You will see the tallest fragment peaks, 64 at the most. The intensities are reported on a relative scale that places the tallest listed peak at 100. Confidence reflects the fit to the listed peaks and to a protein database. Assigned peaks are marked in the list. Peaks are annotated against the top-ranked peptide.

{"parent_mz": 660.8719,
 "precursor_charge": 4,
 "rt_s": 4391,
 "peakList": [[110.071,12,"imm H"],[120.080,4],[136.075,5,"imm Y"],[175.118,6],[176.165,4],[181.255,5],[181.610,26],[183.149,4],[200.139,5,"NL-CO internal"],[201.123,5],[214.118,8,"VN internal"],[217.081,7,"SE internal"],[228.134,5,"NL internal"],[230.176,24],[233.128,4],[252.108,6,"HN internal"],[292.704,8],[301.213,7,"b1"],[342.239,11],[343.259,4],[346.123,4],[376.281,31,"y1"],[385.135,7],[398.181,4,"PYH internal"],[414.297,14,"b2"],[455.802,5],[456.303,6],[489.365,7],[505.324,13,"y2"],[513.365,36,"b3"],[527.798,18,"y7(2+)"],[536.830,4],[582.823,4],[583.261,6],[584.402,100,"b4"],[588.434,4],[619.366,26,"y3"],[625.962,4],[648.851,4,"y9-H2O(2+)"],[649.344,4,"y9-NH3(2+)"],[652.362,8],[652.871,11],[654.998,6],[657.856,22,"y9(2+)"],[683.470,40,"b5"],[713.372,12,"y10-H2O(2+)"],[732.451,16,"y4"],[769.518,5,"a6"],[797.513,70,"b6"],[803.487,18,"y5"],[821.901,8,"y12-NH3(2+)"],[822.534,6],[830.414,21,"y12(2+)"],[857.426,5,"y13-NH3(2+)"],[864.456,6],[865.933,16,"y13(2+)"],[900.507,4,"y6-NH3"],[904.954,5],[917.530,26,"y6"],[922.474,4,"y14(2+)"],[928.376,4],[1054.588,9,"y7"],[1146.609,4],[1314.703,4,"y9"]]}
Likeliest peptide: (+229.16)-ALVAVNLASEEPYHNALNEK(+229.16) 0.99
PTMs: a TMT 6/10/11-plex tag on the N-terminus and a TMT 6/10/11-plex tag on K20 | Elemental formula: C112[13C]8H192N28[15N]2O36 | Mass error: +9.8 ppm | Explained intensity: 74% | Bonds covered: 16 of 19 | Protein match: Universal stress protein E (uspE, P0AAC2) | Taxon: Escherichia coli | Neutral mass: 2639.458 Da

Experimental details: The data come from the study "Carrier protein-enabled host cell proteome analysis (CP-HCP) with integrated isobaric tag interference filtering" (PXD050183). The sample was obtained from Escherichia coli. Sample conditions: strain: DH5-alpha; material: cell lysate digest; medium: LB broth. Enzymatic digestion was performed using trypsin. Mass spectrometer: Orbitrap Fusion. Fragmentation method: HCD.